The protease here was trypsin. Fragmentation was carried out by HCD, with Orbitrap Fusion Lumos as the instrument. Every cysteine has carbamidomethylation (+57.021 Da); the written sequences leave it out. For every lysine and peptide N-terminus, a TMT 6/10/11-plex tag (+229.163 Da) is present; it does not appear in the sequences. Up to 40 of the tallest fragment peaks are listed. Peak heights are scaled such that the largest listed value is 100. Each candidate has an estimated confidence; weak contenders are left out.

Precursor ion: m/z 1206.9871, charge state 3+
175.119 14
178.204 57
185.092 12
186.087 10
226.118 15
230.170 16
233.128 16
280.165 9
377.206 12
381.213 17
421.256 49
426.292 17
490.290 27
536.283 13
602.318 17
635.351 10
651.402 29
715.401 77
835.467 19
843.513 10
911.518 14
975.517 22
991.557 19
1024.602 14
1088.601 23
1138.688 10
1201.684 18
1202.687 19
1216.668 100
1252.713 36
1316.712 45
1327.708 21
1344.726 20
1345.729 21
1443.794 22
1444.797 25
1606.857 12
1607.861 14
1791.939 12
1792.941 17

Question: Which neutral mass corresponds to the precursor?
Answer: M = (m/z − 1.00728) × 3 = 3617.939 Da.

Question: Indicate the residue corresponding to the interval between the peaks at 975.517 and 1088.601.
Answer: gap=113.084; residue=leucine or isoleucine (L/I); residue mass=113.084

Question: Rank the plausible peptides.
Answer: M[+15.9949]LPQPYLLDPSITLGQYVQPQGVTVVDFVR (confidence 0.99)

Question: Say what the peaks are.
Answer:
y1: 175.119
int. PS: 185.092
int. GQ: 186.087
int. PQ: 226.118
tag ion: 230.170
b1: 377.206
y3: 421.256
b2-CH4SO: 426.292
b2: 490.290
y4: 536.283
int. PYLLD: 602.318
y5: 635.351
b4-CH4SO: 651.402
b4: 715.401
y7: 835.467
b6-CH4SO: 911.518
b6: 975.517
y9: 991.557
b7-CH4SO: 1024.602
b7: 1088.601
b8: 1201.684
b8 M+1: 1202.687
y11: 1216.668
b9-CH4SO: 1252.713
b9: 1316.712
y12-NH3: 1327.708
y12: 1344.726
y12 M+1: 1345.729
y13: 1443.794
y13 M+1: 1444.797
y14: 1606.857
y14 M+1: 1607.861
y16: 1791.939
y16 M+1: 1792.941